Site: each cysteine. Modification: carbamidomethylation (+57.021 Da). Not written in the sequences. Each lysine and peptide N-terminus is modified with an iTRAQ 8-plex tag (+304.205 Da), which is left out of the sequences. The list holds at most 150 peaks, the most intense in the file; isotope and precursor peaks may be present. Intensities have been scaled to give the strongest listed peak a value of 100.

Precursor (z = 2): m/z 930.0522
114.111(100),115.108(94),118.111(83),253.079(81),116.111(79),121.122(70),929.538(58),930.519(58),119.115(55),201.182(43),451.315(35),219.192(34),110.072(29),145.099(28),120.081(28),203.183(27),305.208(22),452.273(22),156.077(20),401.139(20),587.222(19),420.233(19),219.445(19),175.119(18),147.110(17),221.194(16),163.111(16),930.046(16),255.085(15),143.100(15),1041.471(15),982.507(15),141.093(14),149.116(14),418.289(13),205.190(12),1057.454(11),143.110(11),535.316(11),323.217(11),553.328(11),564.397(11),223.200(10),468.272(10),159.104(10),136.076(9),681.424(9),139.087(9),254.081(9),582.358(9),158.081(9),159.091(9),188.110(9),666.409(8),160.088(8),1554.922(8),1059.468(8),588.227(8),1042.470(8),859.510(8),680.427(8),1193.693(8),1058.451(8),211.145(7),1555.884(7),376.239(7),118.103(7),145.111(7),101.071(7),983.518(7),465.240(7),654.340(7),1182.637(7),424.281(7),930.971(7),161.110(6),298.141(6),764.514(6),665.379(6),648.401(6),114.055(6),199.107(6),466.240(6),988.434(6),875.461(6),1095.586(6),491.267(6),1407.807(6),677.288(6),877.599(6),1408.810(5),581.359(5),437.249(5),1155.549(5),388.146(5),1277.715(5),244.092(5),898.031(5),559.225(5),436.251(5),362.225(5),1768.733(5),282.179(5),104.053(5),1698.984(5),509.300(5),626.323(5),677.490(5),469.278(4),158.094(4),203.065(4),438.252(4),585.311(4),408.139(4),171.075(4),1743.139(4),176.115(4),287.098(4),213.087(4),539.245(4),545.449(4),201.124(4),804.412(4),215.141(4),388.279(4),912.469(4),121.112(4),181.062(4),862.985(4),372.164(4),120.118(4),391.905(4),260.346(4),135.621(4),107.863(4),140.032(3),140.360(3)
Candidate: FTISNDISLLK
Assignment confidence: 0.50
Other contenders: FTLSNDISLLK, probability 0.50
These differ only by I and L, which have the same mass.
Neutral mass: 1858.090 Da
Ions assigned (first sequence): 114.111 is reporter; 115.108 is reporter; 116.111 is reporter; 118.103 is reporter; 118.111 is reporter; 119.115 is reporter; 120.118 is reporter; 121.112 is reporter; 121.122 is reporter; 424.281 is a1; 451.315 is y1; 452.273 is b1; 535.316 is b2-H2O; 553.328 is b2; 564.397 is y2; 648.401 is b3-H2O; 666.409 is b3; 677.490 is y3; 764.514 is y4; 877.599 is y5; 982.507 is b6; 983.518 is b6+i; 1095.586 is b7; 1182.637 is b8; 1193.693 is y8; 1277.715 is b9-H2O; 1407.807 is y10; 1408.810 is y10+i

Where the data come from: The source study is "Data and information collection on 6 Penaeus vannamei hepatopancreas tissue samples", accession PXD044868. Origin (species): Penaeus vannamei. The sample: material: hepatopancreas; treatment: white spot syndrome virus infection; time: 12 h post infection. The peptides result from digestion with trypsin. Which instrument? Q Exactive HF.